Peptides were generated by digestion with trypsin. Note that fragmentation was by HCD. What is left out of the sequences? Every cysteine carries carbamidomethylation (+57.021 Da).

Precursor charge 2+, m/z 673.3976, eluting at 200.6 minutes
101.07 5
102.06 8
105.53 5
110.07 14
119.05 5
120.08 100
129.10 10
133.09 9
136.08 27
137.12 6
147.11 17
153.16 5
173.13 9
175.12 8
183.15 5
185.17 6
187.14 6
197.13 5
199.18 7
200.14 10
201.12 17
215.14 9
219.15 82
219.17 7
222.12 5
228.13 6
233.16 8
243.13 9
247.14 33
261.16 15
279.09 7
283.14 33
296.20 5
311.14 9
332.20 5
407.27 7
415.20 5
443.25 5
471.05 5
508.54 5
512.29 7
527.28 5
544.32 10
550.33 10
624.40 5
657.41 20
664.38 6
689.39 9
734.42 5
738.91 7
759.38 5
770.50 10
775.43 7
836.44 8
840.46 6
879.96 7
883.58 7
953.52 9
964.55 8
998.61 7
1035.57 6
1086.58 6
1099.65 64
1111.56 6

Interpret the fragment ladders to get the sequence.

Precursor at m/z 673.3976 and 2+, hence neutral mass 1344.781 Da.

With water plus a proton (19.018) as the starting point, the y ladder from the C-terminus reads:
y1 147.11: +128.09 = K
y3 407.27: +260.16 = a gap consistent with F + L/I
y4 544.32: +137.05 = H
y5 657.41: +113.09 = L/I
y6 770.50: +113.09 = L/I
y7 883.58: +113.08 = L/I
y8 998.61: +115.03 = D
y9 1099.65: +101.04 = T
Step from the final y ion to the whole peptide (MH+): 246.14 = a gap consistent with F + V

Stepping through the b ions from the N-terminus, beginning from a proton (1.007):
b2 247.14: +246.13 = a gap consistent with F + V
b ion 689.39: +442.25 = a gap that this step does not resolve

Together the steps give [246.13 Da]TDLLLH[260.16 Da]K, with each open stretch written as its mass. I and L are not distinguished.

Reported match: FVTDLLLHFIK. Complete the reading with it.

- FV: calculated 246.137, observed 246.13
- FI: calculated 260.152, observed 260.16
Its calculated mass is 1344.781 Da, and the precursor gives 1344.781.

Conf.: 0.99
Fragment ions:
ion	m/z
y1	147.11
y3	407.27
y4	544.32
y5	657.41
y6	770.50
y7	883.58
y8	998.61
y9	1099.65
y9^2	550.33
b2	247.14
b6	689.39
y1-H2O	129.10
a2	219.15
precursor-H2O^2	664.38
internal VT-CO	173.13
internal VT	201.12
internal FI-CO	233.16
internal FI	261.16
internal TDLL	443.25
Imm-H	110.07
Imm-F	120.08